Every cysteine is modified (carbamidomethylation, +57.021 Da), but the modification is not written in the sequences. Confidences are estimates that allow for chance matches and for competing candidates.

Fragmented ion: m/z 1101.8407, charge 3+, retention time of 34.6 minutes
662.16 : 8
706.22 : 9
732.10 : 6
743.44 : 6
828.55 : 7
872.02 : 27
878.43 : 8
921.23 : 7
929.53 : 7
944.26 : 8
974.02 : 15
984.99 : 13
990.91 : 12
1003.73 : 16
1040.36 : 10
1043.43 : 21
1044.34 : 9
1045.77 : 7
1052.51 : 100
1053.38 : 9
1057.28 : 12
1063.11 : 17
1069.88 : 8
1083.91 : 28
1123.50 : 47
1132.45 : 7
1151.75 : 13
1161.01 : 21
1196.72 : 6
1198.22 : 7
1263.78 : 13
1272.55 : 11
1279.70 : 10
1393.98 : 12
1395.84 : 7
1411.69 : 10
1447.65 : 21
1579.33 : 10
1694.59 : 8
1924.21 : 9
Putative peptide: GGPVVATAASTAGGTS(+79.97)PVSSSSAASS(+79.97)PSSGRAPGAAK, probability 0.35; GGPVVATAASTAGGTS(+79.97)PVSSSSAASSPSS(+79.97)GRAPGAAK, probability 0.10; GGPVVATAASTAGGTS(+79.97)PVSSSSAASSPS(+79.97)SGRAPGAAK, probability 0.10; GGPVVATAASTAGGTS(+79.97)PVSSSSAAS(+79.97)SPSSGRAPGAAK, probability 0.10
Measured neutral mass: 3302.500 Da
Ion assignments (best match):
  828.55 y18++
  872.02 y19++
  990.91 b23++
  1040.36 b13
  1083.91 y24-H3PO4++
  1123.50 y24-H2O++
  1132.45 y24++
  1161.01 y25++
  1198.22 y27-H3PO4++
  1395.84 b31++
  1447.65 y32++
  1579.33 b36++

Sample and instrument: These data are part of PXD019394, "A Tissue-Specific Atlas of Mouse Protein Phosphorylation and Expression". The sample is from Mus musculus. Conditions of this sample: run type: fraction series; material: testis; extract: phosphopeptides, SCX-IMAC enrichment; fraction: 5. Protease used: trypsin. How were the spectra acquired? On LTQ Orbitrap, using CID. Fragments were measured at unit resolution, so match them within 0.5 m/z.